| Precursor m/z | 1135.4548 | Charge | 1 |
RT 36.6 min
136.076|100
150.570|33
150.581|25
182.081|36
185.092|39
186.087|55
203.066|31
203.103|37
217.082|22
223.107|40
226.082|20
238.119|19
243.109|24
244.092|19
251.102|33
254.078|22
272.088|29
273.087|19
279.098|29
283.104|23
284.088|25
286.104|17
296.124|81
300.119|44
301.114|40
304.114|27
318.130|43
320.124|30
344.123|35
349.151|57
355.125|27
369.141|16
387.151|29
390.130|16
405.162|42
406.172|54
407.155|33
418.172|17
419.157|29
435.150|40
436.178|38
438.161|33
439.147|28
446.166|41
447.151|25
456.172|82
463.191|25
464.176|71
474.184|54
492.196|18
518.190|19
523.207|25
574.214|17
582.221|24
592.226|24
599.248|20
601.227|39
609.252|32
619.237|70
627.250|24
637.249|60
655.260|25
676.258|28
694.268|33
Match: TTDSSYGQNY (prob. 0.99)
PTMs: none | Molecular formula: C47H66N12O21 | Error: +0.9 ppm | Backbone bonds with an ion: 7 of 9 | Organism: Homo sapiens | Residues the ladder does not order: G7-Q8
Fragment matches: imm Y (136.076), y1 (182.081), b2 (203.103), internal TDS-H2O (286.104), y2 (296.124), internal TDS (304.114), b3 (318.130), internal YGQ (349.151), b4 (405.162), y3-H2O (406.172), y4-H2O (463.191), b5-H2O (474.184), b5 (492.196), b6-H2O (637.249), b6 (655.260), b7-H2O (694.268)

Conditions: Sample origin: Homo sapiens. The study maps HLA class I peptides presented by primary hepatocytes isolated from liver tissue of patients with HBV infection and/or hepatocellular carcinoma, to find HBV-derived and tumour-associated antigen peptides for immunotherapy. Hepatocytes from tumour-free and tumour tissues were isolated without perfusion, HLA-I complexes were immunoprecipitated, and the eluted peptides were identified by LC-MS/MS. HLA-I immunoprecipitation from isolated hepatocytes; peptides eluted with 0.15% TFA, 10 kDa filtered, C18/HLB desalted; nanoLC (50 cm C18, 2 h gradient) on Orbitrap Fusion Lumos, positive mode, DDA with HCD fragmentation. No protease digestion was performed before the peptides were measured. Acquired on Orbitrap Fusion Lumos with HCD.